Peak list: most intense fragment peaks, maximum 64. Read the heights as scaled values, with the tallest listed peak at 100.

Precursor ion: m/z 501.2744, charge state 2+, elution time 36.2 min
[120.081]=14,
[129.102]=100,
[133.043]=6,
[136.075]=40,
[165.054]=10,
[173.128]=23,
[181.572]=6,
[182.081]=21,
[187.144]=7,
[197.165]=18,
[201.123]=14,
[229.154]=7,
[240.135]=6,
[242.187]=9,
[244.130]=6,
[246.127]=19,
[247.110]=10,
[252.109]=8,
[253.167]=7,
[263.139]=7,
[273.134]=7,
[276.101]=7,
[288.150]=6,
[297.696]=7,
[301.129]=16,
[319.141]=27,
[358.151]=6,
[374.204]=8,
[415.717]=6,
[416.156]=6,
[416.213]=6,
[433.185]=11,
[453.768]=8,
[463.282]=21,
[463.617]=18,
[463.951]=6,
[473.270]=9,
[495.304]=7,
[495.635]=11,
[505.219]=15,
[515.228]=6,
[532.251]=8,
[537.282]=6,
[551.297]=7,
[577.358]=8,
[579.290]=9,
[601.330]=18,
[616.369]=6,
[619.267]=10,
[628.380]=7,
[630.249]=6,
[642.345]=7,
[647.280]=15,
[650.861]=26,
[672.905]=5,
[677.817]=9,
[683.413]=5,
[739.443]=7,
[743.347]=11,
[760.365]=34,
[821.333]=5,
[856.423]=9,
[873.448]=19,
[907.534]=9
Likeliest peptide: KLIDVNHY
Reliability: very strong
Also possible: none in contention
PTMs: none; Chemical formula: C46H72N12O13; Calculated mass: 1000.5342 Da; Precursor error: +0.1 ppm; Matched intensity: 29%; Backbone bonds with an ion: 7 of 7; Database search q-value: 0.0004; Protein match: Spectrin alpha chain, non-erythrocytic 1 (SPTAN1, Q13813); Observed mass: 1000.534 Da; Specificity: one end was not made by the enzyme; Residues the ladder does not order: none
Matched peaks: 136.075 -> immonium Y | 182.081 -> y1 | 242.187 -> b2 | 301.129 -> y2-18 | 319.141 -> y2 | 416.156 -> y3-17 | 433.185 -> y3 | 515.228 -> y4-17 | 532.251 -> y4 | 630.249 -> y5-17 | 647.280 -> y5 | 683.413 -> b6 | 760.365 -> y6 | 856.423 -> y7-17 | 873.448 -> y7

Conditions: Taxonomy: Homo sapiens. The peptides result from digestion with chymotrypsin. Fragment spectra were generated by HCD and measured on Orbitrap Eclipse.